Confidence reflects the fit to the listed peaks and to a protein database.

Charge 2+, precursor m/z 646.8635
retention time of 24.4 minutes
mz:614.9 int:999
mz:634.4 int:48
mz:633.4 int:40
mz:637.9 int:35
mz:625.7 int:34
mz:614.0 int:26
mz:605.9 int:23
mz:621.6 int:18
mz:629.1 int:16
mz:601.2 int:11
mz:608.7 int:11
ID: [+229.1629]-ASM[+15.9949]GVLSGK[+42.0106]R
P(correct): 0.60
Neutral mass: 1291.712 Da
Fragment assignments: {"637.9": "p-H2O²⁺"}

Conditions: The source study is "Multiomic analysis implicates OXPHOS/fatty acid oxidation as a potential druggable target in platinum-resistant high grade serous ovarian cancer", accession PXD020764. In terms of species, the sample is from Homo sapiens. Experimental condition: material: cells; health: high grade serous ovarian cancer; extract: acetyl-lysine peptide enrichment (acetylome); multiplexed conditions: cell line pairs (platinum-sensitive and resistant), carboplatin 8 h, 24 h or vehicle, plus bridge channel. Proteins were subjected to digestion with trypsin. Data were collected with CID fragmentation on Orbitrap Fusion. The fragment scans are low resolution (about ±0.5 m/z).